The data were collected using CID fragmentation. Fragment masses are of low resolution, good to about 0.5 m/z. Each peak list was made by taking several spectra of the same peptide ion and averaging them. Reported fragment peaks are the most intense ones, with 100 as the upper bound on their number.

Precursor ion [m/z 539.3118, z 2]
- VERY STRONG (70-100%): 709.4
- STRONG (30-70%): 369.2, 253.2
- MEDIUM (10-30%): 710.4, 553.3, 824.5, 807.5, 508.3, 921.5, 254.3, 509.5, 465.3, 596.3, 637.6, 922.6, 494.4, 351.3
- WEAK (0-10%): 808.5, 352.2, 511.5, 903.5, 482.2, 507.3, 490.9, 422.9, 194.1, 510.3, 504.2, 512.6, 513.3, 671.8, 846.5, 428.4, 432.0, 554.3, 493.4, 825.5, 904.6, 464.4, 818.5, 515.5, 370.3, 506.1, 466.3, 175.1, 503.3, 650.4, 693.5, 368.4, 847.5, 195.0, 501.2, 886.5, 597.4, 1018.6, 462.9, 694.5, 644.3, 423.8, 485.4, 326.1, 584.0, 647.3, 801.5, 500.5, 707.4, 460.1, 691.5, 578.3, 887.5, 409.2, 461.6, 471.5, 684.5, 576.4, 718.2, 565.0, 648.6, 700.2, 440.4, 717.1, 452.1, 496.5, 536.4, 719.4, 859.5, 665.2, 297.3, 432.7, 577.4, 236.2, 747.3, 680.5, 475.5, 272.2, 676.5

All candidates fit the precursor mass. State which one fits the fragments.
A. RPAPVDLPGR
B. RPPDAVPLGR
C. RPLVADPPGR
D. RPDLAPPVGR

It's D: RPDLAPPVGR. In terms of matched b and y ions, the counts are 9 for A, 11 for B, 10 for C and 18 for D.

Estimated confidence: very strong, 99%
Peak assignments: y(1) 175.1, y(4) 428.4, y(6) 596.3, y(7) 709.4, y(8) 824.5, y(9) 921.5, b(3) 369.2, b(4) 482.2, b(5) 553.3, b(6) 650.4, b(8) 846.5, b(9) 903.5, y(5)-H2O 507.3, y(5)-NH3 508.3, y(8)-NH3 807.5, b(2)-H2O 236.2, b(3)-H2O 351.3, b(4)-NH3 465.3, b(9)-NH3 886.5, a(8) 818.5, b(3) isotope 370.3, b(4)-NH3 isotope 466.3, b(5) isotope 554.3, y(6) isotope 597.4, y(7) isotope 710.4, y(8)-NH3 isotope 808.5, y(8) isotope 825.5, b(9) isotope 904.6, y(9) isotope 922.6